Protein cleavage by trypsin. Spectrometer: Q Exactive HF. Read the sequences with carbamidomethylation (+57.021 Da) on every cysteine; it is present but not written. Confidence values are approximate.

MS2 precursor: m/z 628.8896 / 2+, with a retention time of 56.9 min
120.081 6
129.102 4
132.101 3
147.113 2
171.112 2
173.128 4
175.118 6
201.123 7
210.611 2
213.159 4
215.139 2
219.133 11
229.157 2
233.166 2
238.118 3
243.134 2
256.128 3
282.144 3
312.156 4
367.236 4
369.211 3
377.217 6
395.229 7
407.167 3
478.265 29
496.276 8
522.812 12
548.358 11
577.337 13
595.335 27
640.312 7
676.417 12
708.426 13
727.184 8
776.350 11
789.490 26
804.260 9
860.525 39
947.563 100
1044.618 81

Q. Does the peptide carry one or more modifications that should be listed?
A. No.

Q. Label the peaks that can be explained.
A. y1 = 175.118, y4 = 548.358, y5 = 676.417, y6 = 789.490, y7 = 860.525, y8 = 947.563, y9 = 1044.618, y9++ = 522.812, b2 = 213.159, internal-PSA-H2O = 238.118, internal-PSA = 256.128, internal-LPSA = 369.211, Imm-F = 120.081

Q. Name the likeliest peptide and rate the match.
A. VLPSALQIFLR
Confidence: 99%

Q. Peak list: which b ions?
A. b2.

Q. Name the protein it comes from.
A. Uncharacterized protein (PPAR00522_LOCUS21468, A0A7S0YQI0, Polytomella parva), residues 34 to 44.

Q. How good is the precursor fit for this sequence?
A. Calculated m/z 628.8899 implies an error of -0.5 ppm.